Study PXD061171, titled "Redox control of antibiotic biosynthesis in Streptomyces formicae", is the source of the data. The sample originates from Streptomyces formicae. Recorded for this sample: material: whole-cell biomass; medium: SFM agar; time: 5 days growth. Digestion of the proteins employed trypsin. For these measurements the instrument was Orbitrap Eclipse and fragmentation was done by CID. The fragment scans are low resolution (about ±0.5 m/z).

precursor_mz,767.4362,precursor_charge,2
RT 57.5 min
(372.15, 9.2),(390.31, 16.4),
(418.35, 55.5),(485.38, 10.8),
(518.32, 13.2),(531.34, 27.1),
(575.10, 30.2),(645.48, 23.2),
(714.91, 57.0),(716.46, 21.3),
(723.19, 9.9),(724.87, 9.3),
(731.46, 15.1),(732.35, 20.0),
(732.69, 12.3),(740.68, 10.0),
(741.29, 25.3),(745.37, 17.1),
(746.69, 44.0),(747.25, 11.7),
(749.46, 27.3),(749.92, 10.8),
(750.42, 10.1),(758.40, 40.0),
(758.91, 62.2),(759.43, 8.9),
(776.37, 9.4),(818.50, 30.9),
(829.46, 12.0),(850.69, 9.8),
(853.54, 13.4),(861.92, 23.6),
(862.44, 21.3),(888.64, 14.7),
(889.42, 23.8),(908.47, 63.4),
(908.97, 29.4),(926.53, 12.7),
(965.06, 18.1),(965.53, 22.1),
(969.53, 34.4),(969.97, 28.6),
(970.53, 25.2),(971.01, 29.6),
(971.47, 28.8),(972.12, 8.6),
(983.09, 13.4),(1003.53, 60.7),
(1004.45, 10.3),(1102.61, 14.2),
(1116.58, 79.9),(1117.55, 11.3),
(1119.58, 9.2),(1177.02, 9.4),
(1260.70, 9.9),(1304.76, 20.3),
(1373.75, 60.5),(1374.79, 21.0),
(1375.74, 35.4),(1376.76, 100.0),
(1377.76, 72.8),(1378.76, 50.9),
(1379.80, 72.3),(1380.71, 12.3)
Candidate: [TMTpro]-LLNASGGNAGTVR
Posterior probability: 0.99
Could also be: nothing close
Calculated mass: 1532.8595 Da
Precursor mass error: -1.1 ppm
Bond coverage: 7 of 12
Protein match: Serine protease (KY5_5120, A0A291QF06)
Species: Streptomyces formicae
Residues whose order the peaks leave open: G6-A9, G10-T11, V12-R13
Fragment assignments: 731.46 (y8), 818.50 (y9), 889.42 (y10), 1003.53 (y11), 1116.58 (y12), 418.35 (b1), 531.34 (b2), 645.48 (b3), 716.46 (b4), 1102.61 (b9), 1260.70 (b11), 390.31 (a1), 758.40 (prec-H2O^2+), 1004.45 (y11 13C), 1117.55 (y12 13C)